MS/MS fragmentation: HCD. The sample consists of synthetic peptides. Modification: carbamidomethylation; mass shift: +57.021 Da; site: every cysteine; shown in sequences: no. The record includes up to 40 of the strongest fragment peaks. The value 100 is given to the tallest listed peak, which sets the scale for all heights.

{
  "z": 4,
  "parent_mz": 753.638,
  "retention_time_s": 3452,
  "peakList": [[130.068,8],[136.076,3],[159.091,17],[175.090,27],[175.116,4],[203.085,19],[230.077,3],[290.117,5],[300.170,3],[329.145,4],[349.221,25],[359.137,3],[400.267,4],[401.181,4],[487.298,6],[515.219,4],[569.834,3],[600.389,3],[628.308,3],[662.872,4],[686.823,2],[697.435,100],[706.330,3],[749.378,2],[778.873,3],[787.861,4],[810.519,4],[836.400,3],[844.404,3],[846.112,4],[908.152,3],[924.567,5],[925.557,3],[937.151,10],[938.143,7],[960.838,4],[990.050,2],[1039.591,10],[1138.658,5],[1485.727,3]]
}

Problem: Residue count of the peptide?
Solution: Residues: 26.

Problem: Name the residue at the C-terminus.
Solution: Lysine, symbol K.

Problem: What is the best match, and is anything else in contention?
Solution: MASSVDEEALHQLYLWVDNIPLSRPK (very strong, 99%)

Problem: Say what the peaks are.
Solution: {"136.076": "imm Y", "159.091": "imm W", "175.090": "a2", "203.085": "b2", "230.077": "DN internal", "290.117": "b3", "300.170": "LW internal", "329.145": "VDN internal", "349.221": "y6++", "359.137": "b4-H2O", "400.267": "y3", "401.181": "WVD internal", "487.298": "y4", "569.834": "y10++", "600.389": "y5", "662.872": "y11++", "697.435": "y6", "706.330": "b13++", "749.378": "precursor-NH3++++", "787.861": "b14++", "810.519": "y7", "844.404": "b15++", "846.112": "y21+++", "908.152": "y23+++", "924.567": "y8", "937.151": "y24+++", "960.838": "y25+++", "990.050": "y16++", "1039.591": "y9", "1138.658": "y10"}

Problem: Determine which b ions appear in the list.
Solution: b2, b3, b13, b14 and b15.

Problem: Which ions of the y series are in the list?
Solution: y3, y4, y5, y6, y7, y8, y9, y10, y11, y16, y21, y23, y24 and y25.

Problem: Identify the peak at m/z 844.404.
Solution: The peak at m/z 844.404 belongs to b15++, i.e. the first 15 residues (MASSVDEEALHQLYL), charge 2+.